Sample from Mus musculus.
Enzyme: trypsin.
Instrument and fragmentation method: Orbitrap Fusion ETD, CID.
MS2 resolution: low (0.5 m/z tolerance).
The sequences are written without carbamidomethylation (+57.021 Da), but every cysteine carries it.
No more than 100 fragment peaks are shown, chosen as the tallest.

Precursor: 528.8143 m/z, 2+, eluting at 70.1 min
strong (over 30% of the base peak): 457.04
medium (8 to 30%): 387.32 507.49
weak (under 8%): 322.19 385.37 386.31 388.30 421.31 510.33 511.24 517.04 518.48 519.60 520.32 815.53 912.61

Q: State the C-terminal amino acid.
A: R, that is, arginine.

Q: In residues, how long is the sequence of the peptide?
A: It contains 9 residues.

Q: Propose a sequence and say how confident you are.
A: (carb)-TPPLALVFR (0.90)

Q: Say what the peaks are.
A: y8^2+ 457.04; y3 421.31

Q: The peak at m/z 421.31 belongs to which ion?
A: You are looking at y3 at m/z 421.31, which corresponds to the last 3 residues (VFR), charge 1+.

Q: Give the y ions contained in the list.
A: y3 and y8.

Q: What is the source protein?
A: Guanine deaminase (Gda, Q9R111), residues 6 to 14; it is shared, with other genes numbering 1.